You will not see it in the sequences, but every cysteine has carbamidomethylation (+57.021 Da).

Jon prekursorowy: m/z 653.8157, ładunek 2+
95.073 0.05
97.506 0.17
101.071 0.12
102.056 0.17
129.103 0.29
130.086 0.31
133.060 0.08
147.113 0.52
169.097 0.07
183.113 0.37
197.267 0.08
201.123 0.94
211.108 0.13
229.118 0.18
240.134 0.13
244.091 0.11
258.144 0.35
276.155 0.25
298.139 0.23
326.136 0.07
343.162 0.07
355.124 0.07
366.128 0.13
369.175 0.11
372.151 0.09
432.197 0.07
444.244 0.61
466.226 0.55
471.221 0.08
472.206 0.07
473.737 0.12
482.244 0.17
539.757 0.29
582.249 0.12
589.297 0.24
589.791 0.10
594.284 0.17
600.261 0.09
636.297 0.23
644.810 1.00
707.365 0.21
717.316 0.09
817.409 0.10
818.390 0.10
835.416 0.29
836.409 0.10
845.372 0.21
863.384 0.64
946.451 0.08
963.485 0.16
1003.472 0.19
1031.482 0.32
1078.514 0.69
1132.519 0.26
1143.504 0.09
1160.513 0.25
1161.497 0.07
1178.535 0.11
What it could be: {"EVDQQLQPAEK, carrying a sodium ion in place of a proton (+21.982 Da) at an undetermined site": 0.90}
Observed mass: 1305.617 Da
Ions assigned: 101.07 is Imm-Q, 102.06 is a1, 129.10 is y1-H2O, 130.09 is y1-NH3, 147.11 is y1, 169.10 is internal PA, 201.12 is a2, 211.11 is b2-H2O, 229.12 is b2, 244.09 is internal DQ, 298.14 is y2, 326.14 is b3-H2O, 343.16 is internal VDQ, 369.18 is y3, 372.15 is internal DQQ, 466.23 is y4, 471.22 is internal VDQQ, 472.21 is b4, 473.74 is y8-NH3++, 482.24 is y8++, 539.76 is y9++, 582.25 is b5-H2O, 589.30 is y10++, 594.28 is y5, 600.26 is b5, 644.81 is parent-H2O++, 707.37 is y6, 817.41 is y7-H2O, 818.39 is y7-NH3, 835.42 is y7, 946.45 is y8-NH3, 963.49 is y8, 1078.51 is y9, 1132.52 is a10, 1143.50 is b10-NH3, 1160.51 is b10

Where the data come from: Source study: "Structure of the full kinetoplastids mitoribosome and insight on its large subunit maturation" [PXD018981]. Species in the dataset: Leishmania tarentolae and Trypanosoma cruzi cruzi. Digest: trypsin. MS used: Q Exactive.